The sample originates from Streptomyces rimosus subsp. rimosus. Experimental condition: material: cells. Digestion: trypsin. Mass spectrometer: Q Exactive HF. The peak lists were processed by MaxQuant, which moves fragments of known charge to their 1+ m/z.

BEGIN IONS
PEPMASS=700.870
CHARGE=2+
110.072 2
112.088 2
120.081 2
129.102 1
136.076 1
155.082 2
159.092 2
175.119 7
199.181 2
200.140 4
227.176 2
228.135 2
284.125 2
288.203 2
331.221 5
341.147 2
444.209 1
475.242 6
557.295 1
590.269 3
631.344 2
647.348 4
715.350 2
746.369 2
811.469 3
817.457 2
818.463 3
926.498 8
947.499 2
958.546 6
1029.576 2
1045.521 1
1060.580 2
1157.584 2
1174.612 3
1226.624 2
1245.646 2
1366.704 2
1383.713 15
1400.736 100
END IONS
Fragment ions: immonium R-17 112.09; immonium W 159.09; y1 175.12; a2 199.18; b2 227.18; y2 331.22; y4 631.34; y5 746.37; y8 1045.52; b10 1226.62; parent 1400.74
Possible identities:
  LLEAIDDWNRR (confidence 0.90)
PTMs: none; Elemental formula: C61H97N19O19; Backbone bonds with an ion: 6 of 10; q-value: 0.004; From protein: YbjN domain-containing protein (SRIMR7_20745, A0ABY3Z388); Residues: 92-102; Protein's organism: Streptomyces rimosus; Neutral mass: 1399.725 Da; Residues the ladder does not order: A4-D6, W8-N9